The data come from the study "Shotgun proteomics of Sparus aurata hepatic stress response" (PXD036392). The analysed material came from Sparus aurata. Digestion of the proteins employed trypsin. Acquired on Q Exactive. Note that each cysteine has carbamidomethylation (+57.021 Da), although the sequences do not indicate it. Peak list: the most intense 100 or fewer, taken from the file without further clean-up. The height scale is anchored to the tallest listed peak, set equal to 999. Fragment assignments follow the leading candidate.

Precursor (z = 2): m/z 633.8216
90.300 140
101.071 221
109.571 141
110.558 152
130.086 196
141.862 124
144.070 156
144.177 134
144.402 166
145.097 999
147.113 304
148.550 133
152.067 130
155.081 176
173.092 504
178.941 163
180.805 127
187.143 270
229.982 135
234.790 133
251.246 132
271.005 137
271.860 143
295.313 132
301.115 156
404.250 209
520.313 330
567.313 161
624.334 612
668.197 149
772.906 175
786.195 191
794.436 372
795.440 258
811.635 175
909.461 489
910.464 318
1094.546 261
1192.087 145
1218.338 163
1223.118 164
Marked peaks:
m/z 147.113: y1
m/z 404.250: y4
m/z 567.313: y5
m/z 624.334: y6
m/z 794.436: y8
m/z 909.461: y9
m/z 1094.546: y11
m/z 173.092: b2
m/z 130.086: y1-NH3
m/z 155.081: b2-H2O
m/z 145.097: a2
m/z 301.115: internal GQD
m/z 101.071: imm. Q
m/z 795.440: y8 iso1
m/z 910.464: y9 iso1
Peptide matches:
* TAGQDGLGYTGVK - near certain, 99%
Elemental formula: C54H87N15O20
Mass error: +2.7 ppm
Intensity explained: 56%
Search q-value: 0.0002
Neutral mass: 1265.629 Da
Stretches of unproven order: T1-A2, G3-Q4, G6-L7, T10-V12